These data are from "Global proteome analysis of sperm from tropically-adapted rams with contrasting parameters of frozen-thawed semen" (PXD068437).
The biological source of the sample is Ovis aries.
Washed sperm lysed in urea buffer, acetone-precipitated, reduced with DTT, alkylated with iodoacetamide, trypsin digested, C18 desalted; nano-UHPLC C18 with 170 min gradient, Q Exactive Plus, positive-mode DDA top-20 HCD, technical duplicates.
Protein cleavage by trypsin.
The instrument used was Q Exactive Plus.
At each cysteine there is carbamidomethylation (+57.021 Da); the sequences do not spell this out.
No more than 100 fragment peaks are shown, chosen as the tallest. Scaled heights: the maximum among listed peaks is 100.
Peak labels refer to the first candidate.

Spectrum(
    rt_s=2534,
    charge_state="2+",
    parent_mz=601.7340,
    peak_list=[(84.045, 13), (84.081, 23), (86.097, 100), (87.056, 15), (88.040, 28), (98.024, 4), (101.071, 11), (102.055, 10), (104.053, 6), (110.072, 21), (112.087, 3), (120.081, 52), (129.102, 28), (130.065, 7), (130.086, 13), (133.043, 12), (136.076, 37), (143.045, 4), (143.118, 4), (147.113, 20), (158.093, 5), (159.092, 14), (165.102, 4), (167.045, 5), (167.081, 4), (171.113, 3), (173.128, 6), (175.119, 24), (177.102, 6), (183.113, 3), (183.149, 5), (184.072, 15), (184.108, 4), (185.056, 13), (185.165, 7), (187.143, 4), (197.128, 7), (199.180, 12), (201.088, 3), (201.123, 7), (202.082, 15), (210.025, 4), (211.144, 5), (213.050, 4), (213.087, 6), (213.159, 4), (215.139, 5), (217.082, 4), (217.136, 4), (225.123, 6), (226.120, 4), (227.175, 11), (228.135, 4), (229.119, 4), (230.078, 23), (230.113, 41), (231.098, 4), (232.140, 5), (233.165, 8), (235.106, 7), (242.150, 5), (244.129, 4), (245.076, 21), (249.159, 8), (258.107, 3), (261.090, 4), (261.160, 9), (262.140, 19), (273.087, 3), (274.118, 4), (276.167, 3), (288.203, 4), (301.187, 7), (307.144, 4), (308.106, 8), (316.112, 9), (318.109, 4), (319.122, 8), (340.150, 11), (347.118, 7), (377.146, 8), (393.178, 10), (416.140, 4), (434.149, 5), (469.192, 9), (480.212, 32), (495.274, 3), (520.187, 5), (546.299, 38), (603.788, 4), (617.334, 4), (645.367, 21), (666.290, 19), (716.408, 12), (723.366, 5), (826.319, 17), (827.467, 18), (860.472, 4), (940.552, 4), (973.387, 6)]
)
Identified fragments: 147.113 = y1 | 262.140 = y2 | 393.178 = y3 | 480.212 = y4 | 666.290 = y5 | 826.319 = y6 | 973.387 = y7 | 230.078 = b2 | 377.146 = b3 | 129.102 = y1-H2O | 130.086 = y1-NH3 | 244.129 = y2-H2O | 213.050 = b2-NH3 | 87.056 = a1 | 202.082 = a2 | 416.140 = int(CWS-H2O) | 434.149 = int(CWS) | 520.187 = int(WSMD) | 84.081 = Imm-K-NH3 | 88.040 = Imm-D | 104.053 = Imm-M | 120.081 = Imm-F | 133.043 = Imm-C(cam) | 159.092 = Imm-W
Rank 1: NDFCWSMDK
Assignment confidence: firm, 99%
Mods: only the fixed ones
Elemental formula: C51H71N13O17S2
Error: +0.2 ppm
Explained intensity: 35%
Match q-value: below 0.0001
Precursor neutral mass: 1201.453 Da